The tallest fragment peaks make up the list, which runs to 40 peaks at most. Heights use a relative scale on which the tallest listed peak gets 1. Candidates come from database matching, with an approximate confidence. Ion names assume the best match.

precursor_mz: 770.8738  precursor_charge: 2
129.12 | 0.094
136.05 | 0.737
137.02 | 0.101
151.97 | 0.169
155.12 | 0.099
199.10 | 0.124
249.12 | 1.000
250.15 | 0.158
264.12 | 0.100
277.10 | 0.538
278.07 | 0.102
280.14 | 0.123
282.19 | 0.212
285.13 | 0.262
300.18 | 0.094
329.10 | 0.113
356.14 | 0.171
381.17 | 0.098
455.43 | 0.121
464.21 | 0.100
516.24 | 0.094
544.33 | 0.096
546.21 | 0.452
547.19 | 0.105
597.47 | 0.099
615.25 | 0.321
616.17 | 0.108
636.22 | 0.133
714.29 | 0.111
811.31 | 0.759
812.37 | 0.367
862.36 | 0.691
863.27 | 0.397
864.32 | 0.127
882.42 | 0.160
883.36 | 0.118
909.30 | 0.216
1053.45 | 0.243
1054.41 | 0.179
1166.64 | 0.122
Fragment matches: no ion series assigned
Suggested sequence: not identified
Neutral mass: 1539.733 Da

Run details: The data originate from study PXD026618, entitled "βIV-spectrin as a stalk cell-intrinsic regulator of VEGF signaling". The sample under study is from Mus musculus. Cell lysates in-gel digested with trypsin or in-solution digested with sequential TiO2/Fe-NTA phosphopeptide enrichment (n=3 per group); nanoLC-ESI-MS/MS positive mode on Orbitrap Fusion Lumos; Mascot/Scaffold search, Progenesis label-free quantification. Conditions of this sample: material: endothelial cells; extract: phosphopeptide enrichment, TiO2. Instrument | Orbitrap Fusion Lumos. MS2 resolution: low (0.5 m/z tolerance).